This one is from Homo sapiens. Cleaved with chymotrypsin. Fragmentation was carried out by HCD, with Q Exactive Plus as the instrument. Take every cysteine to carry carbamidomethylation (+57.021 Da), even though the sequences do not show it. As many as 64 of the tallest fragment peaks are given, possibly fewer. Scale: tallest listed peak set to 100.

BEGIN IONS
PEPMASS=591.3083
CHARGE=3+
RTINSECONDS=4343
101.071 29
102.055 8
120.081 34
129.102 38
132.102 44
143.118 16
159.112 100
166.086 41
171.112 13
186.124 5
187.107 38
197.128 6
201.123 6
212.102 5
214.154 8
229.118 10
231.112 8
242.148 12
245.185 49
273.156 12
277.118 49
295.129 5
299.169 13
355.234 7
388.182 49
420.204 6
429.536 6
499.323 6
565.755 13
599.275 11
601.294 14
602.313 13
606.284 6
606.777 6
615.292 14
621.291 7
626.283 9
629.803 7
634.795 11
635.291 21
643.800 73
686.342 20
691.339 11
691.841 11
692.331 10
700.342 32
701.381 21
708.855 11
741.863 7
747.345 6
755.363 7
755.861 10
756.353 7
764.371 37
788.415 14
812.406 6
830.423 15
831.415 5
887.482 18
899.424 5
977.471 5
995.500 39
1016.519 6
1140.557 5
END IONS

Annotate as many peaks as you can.
132.102 (y1); 245.185 (y2); 273.156 (b3); 388.182 (b4); 599.275 (b6); 565.755 (b11 2+); 615.292 (b12 2+); 643.800 (b13 2+); 700.342 (b14 2+); 764.371 (b15 2+); 355.234 (y3-H2O); 606.284 (b12-H2O 2+); 606.777 (b12-NH3 2+); 634.795 (b13-H2O 2+); 635.291 (b13-NH3 2+); 691.339 (b14-H2O 2+); 755.363 (b15-H2O 2+); 755.861 (b15-NH3 2+); 812.406 (b16-NH3 2+); 299.169 (internal GIQ); 101.071 (Q immonium); 691.841 (b14-H2O 2+ isotope)

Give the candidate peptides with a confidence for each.
SGKDPNSKDNSVGIQLL, probability 0.99

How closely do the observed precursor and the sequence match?
m/z calculated: 591.3110. Resulting error: -4.6 ppm.

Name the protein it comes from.
DNA-dependent protein kinase catalytic subunit (PRKDC, P78527), residues 2261 to 2277.

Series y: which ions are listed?
y1 and y2.

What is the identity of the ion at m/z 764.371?
m/z 764.371 is due to b15 2+, that is, the first 15 residues (SGKDPNSKDNSVGIQ), charge 2+.